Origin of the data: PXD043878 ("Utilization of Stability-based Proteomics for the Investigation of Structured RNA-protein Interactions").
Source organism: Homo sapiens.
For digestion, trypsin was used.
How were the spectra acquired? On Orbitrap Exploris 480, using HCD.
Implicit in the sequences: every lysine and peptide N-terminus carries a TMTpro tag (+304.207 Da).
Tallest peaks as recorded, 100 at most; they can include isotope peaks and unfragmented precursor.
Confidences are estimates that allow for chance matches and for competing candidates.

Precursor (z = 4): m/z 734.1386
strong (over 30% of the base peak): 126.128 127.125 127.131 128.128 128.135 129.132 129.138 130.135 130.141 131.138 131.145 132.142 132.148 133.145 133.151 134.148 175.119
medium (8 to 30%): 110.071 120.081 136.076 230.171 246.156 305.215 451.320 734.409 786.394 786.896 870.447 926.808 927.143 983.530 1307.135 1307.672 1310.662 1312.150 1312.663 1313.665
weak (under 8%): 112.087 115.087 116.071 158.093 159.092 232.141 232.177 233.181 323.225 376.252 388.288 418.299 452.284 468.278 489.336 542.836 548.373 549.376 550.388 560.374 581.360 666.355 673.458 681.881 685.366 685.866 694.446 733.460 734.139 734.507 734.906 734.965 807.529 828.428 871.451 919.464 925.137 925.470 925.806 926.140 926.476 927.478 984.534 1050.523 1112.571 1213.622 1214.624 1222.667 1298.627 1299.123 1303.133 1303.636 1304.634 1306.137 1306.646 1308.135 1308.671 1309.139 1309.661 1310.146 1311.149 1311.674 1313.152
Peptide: FAEKYDSDRTELGFTNYIR
Certainty: near certain
Formula: C120[13C]14H203N29[15N]4O40; Bonds covered: 11 of 18; Protein: Protein disulfide-isomerase A5 (PDIA5, Q14554); Species: Homo sapiens
Explained peaks:
112.087  immonium R-NH3
120.081  immonium F
126.128  reporter
127.125  reporter
127.131  reporter
128.128  reporter
128.135  reporter
129.132  reporter
129.138  reporter
130.135  reporter
130.141  reporter
131.138  reporter
131.145  reporter
132.142  reporter
132.148  reporter
133.145  reporter
133.151  reporter
134.148  reporter
136.076  immonium Y
158.093  y1-NH3
175.119  y1
305.215  intact tag
452.284  b1
542.836  b4 2+
666.355  y5
681.881  b6 2+
685.366  y11 2+
685.866  y11 2+ M+1
734.139  precursor 4+
786.394  y13 2+
786.896  y13 2+ M+1
828.428  b16 3+
870.447  y7
871.451  y7 M+1
983.530  y8
984.534  y8 M+1
1112.571  y9
1213.622  y10
1214.624  y10 M+1